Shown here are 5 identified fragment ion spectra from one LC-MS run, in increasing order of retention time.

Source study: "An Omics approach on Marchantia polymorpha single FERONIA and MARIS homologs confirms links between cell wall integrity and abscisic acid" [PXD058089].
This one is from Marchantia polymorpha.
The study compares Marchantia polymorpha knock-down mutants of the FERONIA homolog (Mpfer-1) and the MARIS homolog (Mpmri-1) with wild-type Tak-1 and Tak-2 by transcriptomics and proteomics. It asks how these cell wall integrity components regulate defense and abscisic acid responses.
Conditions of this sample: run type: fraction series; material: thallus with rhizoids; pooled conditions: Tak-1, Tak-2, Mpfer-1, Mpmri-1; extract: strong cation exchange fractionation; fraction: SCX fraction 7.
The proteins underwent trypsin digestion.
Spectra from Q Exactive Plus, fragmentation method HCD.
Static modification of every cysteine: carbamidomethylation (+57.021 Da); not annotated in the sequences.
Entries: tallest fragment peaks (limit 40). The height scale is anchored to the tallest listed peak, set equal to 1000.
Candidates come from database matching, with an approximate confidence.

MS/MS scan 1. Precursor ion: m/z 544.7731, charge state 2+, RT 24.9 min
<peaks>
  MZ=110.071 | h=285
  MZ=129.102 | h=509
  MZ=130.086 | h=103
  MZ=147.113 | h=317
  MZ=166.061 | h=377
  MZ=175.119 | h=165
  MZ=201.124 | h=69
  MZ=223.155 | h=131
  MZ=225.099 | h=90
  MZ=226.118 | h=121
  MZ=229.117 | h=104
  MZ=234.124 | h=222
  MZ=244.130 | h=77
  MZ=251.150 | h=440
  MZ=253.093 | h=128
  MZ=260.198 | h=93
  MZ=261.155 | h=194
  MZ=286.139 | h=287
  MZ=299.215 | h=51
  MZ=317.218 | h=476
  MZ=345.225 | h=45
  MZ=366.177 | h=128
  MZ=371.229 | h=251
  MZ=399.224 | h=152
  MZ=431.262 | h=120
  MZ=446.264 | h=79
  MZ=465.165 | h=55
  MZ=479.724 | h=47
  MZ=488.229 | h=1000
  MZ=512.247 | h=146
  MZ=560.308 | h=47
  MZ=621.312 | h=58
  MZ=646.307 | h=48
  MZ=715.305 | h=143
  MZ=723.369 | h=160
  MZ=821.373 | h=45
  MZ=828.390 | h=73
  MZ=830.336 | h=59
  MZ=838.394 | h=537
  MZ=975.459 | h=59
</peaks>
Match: IHDYEGLNK
Confidence: 99%
Labelled peaks:
<peaks>
  MZ=110.071 | h=285 | id=imm. H
  MZ=129.102 | h=509 | id=y1-H2O
  MZ=130.086 | h=103 | id=y1-NH3
  MZ=147.113 | h=317 | id=y1
  MZ=166.061 | h=377 | id=?
  MZ=175.119 | h=165 | id=?
  MZ=201.124 | h=69 | id=?
  MZ=223.155 | h=131 | id=a2
  MZ=225.099 | h=90 | id=int HD-CO
  MZ=226.118 | h=121 | id=?
  MZ=229.117 | h=104 | id=?
  MZ=234.124 | h=222 | id=?
  MZ=244.130 | h=77 | id=y2-NH3
  MZ=251.150 | h=440 | id=b2
  MZ=253.093 | h=128 | id=int HD
  MZ=260.198 | h=93 | id=?
  MZ=261.155 | h=194 | id=y2
  MZ=286.139 | h=287 | id=?
  MZ=299.215 | h=51 | id=?
  MZ=317.218 | h=476 | id=?
  MZ=345.225 | h=45 | id=?
  MZ=366.177 | h=128 | id=b3
  MZ=371.229 | h=251 | id=?
  MZ=399.224 | h=152 | id=?
  MZ=431.262 | h=120 | id=y4
  MZ=446.264 | h=79 | id=?
  MZ=465.165 | h=55 | id=int DYEG
  MZ=479.724 | h=47 | id=?
  MZ=488.229 | h=1000 | id=y8++
  MZ=512.247 | h=146 | id=?
  MZ=560.308 | h=47 | id=y5
  MZ=621.312 | h=58 | id=?
  MZ=646.307 | h=48 | id=?
  MZ=715.305 | h=143 | id=b6
  MZ=723.369 | h=160 | id=y6
  MZ=821.373 | h=45 | id=y7-NH3
  MZ=828.390 | h=73 | id=b7
  MZ=830.336 | h=59 | id=?
  MZ=838.394 | h=537 | id=y7
  MZ=975.459 | h=59 | id=y8
</peaks>

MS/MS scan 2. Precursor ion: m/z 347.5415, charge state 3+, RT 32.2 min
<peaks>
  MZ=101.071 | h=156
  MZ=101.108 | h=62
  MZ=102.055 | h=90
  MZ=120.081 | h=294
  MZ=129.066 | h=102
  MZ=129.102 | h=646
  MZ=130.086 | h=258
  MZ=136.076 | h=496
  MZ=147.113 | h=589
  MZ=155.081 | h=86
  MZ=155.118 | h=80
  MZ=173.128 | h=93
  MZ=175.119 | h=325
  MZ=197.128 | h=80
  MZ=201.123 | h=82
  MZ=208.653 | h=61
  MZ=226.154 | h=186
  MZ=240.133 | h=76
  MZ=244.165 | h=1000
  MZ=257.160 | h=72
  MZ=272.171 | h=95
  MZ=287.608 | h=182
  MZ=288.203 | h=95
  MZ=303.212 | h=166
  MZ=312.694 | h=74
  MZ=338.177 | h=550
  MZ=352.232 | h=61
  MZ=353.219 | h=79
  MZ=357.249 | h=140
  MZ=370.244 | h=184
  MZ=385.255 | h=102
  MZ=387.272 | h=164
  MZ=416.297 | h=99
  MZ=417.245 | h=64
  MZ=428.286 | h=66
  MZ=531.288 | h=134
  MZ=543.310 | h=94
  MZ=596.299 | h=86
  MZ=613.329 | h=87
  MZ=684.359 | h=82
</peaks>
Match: KQLQDALPK
Confidence: 99%
Labelled peaks:
<peaks>
  MZ=101.071 | h=156 | id=imm. Q
  MZ=101.108 | h=62 | id=a1
  MZ=102.055 | h=90 | id=?
  MZ=120.081 | h=294 | id=b2-H2O++
  MZ=129.066 | h=102 | id=?
  MZ=129.102 | h=646 | id=y1-H2O
  MZ=130.086 | h=258 | id=y1-NH3
  MZ=136.076 | h=496 | id=?
  MZ=147.113 | h=589 | id=y1
  MZ=155.081 | h=86 | id=?
  MZ=155.118 | h=80 | id=?
  MZ=173.128 | h=93 | id=?
  MZ=175.119 | h=325 | id=?
  MZ=197.128 | h=80 | id=?
  MZ=201.123 | h=82 | id=?
  MZ=208.653 | h=61 | id=?
  MZ=226.154 | h=186 | id=y2-H2O
  MZ=240.133 | h=76 | id=b2-NH3
  MZ=244.165 | h=1000 | id=y2
  MZ=257.160 | h=72 | id=b2
  MZ=272.171 | h=95 | id=?
  MZ=287.608 | h=182 | id=?
  MZ=288.203 | h=95 | id=?
  MZ=303.212 | h=166 | id=?
  MZ=312.694 | h=74 | id=?
  MZ=338.177 | h=550 | id=?
  MZ=352.232 | h=61 | id=b3-H2O
  MZ=353.219 | h=79 | id=b3-NH3
  MZ=357.249 | h=140 | id=y3
  MZ=370.244 | h=184 | id=b3
  MZ=385.255 | h=102 | id=?
  MZ=387.272 | h=164 | id=?
  MZ=416.297 | h=99 | id=?
  MZ=417.245 | h=64 | id=?
  MZ=428.286 | h=66 | id=y4
  MZ=531.288 | h=134 | id=?
  MZ=543.310 | h=94 | id=y5
  MZ=596.299 | h=86 | id=b5-NH3
  MZ=613.329 | h=87 | id=b5
  MZ=684.359 | h=82 | id=b6
</peaks>

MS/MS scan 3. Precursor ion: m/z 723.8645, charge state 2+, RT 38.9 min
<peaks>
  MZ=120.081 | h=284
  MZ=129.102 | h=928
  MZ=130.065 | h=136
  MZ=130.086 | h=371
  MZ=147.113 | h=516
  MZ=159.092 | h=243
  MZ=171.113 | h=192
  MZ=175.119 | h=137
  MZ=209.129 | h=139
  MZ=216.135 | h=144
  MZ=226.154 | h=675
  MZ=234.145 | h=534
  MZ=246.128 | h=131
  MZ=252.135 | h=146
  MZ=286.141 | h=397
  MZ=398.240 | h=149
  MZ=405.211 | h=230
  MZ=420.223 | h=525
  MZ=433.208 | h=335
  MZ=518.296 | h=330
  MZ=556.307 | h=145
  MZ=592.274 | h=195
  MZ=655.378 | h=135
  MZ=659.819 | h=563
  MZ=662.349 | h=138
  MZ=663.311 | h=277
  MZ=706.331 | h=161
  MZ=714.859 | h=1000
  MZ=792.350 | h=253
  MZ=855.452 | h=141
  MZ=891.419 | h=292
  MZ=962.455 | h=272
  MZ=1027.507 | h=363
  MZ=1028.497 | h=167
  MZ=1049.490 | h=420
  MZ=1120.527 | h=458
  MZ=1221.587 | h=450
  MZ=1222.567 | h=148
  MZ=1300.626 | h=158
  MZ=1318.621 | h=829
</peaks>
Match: KPTASAVEAGDWSK
Confidence: 99%
Labelled peaks:
<peaks>
  MZ=120.081 | h=284 | id=?
  MZ=129.102 | h=928 | id=y1-H2O
  MZ=130.065 | h=136 | id=?
  MZ=130.086 | h=371 | id=y1-NH3
  MZ=147.113 | h=516 | id=y1
  MZ=159.092 | h=243 | id=imm. W
  MZ=171.113 | h=192 | id=int AV
  MZ=175.119 | h=137 | id=?
  MZ=209.129 | h=139 | id=b2-NH3
  MZ=216.135 | h=144 | id=y2-H2O
  MZ=226.154 | h=675 | id=b2
  MZ=234.145 | h=534 | id=y2
  MZ=246.128 | h=131 | id=?
  MZ=252.135 | h=146 | id=?
  MZ=286.141 | h=397 | id=?
  MZ=398.240 | h=149 | id=b4
  MZ=405.211 | h=230 | id=?
  MZ=420.223 | h=525 | id=y3
  MZ=433.208 | h=335 | id=?
  MZ=518.296 | h=330 | id=?
  MZ=556.307 | h=145 | id=b6
  MZ=592.274 | h=195 | id=y5
  MZ=655.378 | h=135 | id=b7
  MZ=659.819 | h=563 | id=y13++
  MZ=662.349 | h=138 | id=?
  MZ=663.311 | h=277 | id=y6
  MZ=706.331 | h=161 | id=?
  MZ=714.859 | h=1000 | id=p-H2O++
  MZ=792.350 | h=253 | id=y7
  MZ=855.452 | h=141 | id=b9
  MZ=891.419 | h=292 | id=y8
  MZ=962.455 | h=272 | id=y9
  MZ=1027.507 | h=363 | id=b11
  MZ=1028.497 | h=167 | id=?
  MZ=1049.490 | h=420 | id=y10
  MZ=1120.527 | h=458 | id=y11
  MZ=1221.587 | h=450 | id=y12
  MZ=1222.567 | h=148 | id=?
  MZ=1300.626 | h=158 | id=b13
  MZ=1318.621 | h=829 | id=y13
</peaks>

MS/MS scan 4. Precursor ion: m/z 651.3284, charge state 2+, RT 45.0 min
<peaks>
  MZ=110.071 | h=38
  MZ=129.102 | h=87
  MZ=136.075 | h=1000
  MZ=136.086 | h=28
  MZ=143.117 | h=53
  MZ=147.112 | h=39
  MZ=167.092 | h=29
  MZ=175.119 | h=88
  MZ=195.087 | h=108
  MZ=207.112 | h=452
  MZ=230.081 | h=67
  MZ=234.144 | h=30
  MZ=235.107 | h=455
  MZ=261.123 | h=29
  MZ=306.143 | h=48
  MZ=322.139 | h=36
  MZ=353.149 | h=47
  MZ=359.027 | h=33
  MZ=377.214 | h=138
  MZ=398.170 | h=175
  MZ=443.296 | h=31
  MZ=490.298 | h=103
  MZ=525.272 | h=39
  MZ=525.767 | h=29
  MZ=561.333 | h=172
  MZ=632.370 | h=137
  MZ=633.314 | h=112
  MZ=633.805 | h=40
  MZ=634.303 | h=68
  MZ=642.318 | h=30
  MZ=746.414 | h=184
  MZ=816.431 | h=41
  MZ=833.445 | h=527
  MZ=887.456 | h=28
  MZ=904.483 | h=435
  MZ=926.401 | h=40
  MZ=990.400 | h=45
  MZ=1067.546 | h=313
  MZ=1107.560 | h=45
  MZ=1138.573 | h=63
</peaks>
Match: YAYASNAAITTR
Confidence: 99%
Labelled peaks:
<peaks>
  MZ=110.071 | h=38 | id=?
  MZ=129.102 | h=87 | id=?
  MZ=136.075 | h=1000 | id=imm. Y
  MZ=136.086 | h=28 | id=?
  MZ=143.117 | h=53 | id=?
  MZ=147.112 | h=39 | id=?
  MZ=167.092 | h=29 | id=?
  MZ=175.119 | h=88 | id=y1
  MZ=195.087 | h=108 | id=?
  MZ=207.112 | h=452 | id=a2
  MZ=230.081 | h=67 | id=?
  MZ=234.144 | h=30 | id=?
  MZ=235.107 | h=455 | id=b2
  MZ=261.123 | h=29 | id=?
  MZ=306.143 | h=48 | id=int AYA
  MZ=322.139 | h=36 | id=int YAS
  MZ=353.149 | h=47 | id=?
  MZ=359.027 | h=33 | id=?
  MZ=377.214 | h=138 | id=y3
  MZ=398.170 | h=175 | id=b3
  MZ=443.296 | h=31 | id=?
  MZ=490.298 | h=103 | id=y4
  MZ=525.272 | h=39 | id=y10-H2O++
  MZ=525.767 | h=29 | id=y10-NH3++
  MZ=561.333 | h=172 | id=y5
  MZ=632.370 | h=137 | id=y6
  MZ=633.314 | h=112 | id=?
  MZ=633.805 | h=40 | id=?
  MZ=634.303 | h=68 | id=?
  MZ=642.318 | h=30 | id=p-H2O++
  MZ=746.414 | h=184 | id=y7
  MZ=816.431 | h=41 | id=?
  MZ=833.445 | h=527 | id=y8
  MZ=887.456 | h=28 | id=y9-NH3
  MZ=904.483 | h=435 | id=y9
  MZ=926.401 | h=40 | id=?
  MZ=990.400 | h=45 | id=?
  MZ=1067.546 | h=313 | id=y10
  MZ=1107.560 | h=45 | id=?
  MZ=1138.573 | h=63 | id=y11
</peaks>

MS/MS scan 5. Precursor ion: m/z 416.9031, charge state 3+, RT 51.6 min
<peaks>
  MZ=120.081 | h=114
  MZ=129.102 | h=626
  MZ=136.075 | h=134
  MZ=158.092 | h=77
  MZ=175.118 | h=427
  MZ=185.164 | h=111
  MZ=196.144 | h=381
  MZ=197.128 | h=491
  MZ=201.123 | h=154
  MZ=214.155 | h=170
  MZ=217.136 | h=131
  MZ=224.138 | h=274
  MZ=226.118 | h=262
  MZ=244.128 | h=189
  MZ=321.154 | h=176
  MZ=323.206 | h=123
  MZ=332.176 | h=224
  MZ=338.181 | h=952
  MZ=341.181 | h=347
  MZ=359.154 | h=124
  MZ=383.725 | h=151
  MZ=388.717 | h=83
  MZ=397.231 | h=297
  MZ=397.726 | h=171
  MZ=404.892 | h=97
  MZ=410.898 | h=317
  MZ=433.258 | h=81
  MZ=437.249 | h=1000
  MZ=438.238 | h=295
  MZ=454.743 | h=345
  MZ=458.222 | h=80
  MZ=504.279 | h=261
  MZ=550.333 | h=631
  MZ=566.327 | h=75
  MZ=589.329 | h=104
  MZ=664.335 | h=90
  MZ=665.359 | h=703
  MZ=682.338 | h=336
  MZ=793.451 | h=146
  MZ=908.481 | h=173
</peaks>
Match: QLVDKDLVYR
Confidence: 99%
Labelled peaks:
<peaks>
  MZ=120.081 | h=114 | id=?
  MZ=129.102 | h=626 | id=?
  MZ=136.075 | h=134 | id=imm. Y
  MZ=158.092 | h=77 | id=y1-NH3
  MZ=175.118 | h=427 | id=y1
  MZ=185.164 | h=111 | id=?
  MZ=196.144 | h=381 | id=?
  MZ=197.128 | h=491 | id=?
  MZ=201.123 | h=154 | id=?
  MZ=214.155 | h=170 | id=a2
  MZ=217.136 | h=131 | id=?
  MZ=224.138 | h=274 | id=b2-H2O
  MZ=226.118 | h=262 | id=?
  MZ=244.128 | h=189 | id=int DK
  MZ=321.154 | h=176 | id=y2-NH3
  MZ=323.206 | h=123 | id=b3-H2O
  MZ=332.176 | h=224 | id=?
  MZ=338.181 | h=952 | id=y2
  MZ=341.181 | h=347 | id=b6-H2O++
  MZ=359.154 | h=124 | id=int DKD
  MZ=383.725 | h=151 | id=?
  MZ=388.717 | h=83 | id=y6-NH3++
  MZ=397.231 | h=297 | id=y6++
  MZ=397.726 | h=171 | id=b7-H2O++
  MZ=404.892 | h=97 | id=?
  MZ=410.898 | h=317 | id=p-H2O+++
  MZ=433.258 | h=81 | id=?
  MZ=437.249 | h=1000 | id=y3
  MZ=438.238 | h=295 | id=?
  MZ=454.743 | h=345 | id=y7++
  MZ=458.222 | h=80 | id=int VDKD
  MZ=504.279 | h=261 | id=y8++
  MZ=550.333 | h=631 | id=y4
  MZ=566.327 | h=75 | id=b5-H2O
  MZ=589.329 | h=104 | id=?
  MZ=664.335 | h=90 | id=?
  MZ=665.359 | h=703 | id=y5
  MZ=682.338 | h=336 | id=b6-NH3
  MZ=793.451 | h=146 | id=y6
  MZ=908.481 | h=173 | id=y7
</peaks>